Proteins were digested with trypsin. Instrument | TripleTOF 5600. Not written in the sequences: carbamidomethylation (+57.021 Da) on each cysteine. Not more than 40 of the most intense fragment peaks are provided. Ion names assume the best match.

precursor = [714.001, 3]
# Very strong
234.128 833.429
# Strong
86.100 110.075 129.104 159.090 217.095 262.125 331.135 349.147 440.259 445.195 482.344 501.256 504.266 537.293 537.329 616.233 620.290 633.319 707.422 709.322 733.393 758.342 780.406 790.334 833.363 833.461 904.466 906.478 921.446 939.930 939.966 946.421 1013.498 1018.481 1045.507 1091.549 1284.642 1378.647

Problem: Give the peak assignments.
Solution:
- y4, 504.266
- y5 +E, 633.319
- y7 +SI, 833.429
- y8 +A, 904.466
- y11 +CQW, 1378.647
- y12++ +H, 758.342
- y15++ +SYL, 939.930
- b3 +NFS, 349.147
- y1-H2O, 129.104
- b3-H2O, 331.135
- a2, 234.128
- int SIED, 445.195
- Imm-W, 159.090

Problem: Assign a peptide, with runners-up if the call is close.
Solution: NFSYLHCQWASIEDLEK (99%)

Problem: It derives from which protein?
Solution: Chromodomain-helicase-DNA-binding protein 7 (CHD7, Q9P2D1), residues 832 to 848.

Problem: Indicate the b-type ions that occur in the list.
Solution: b3.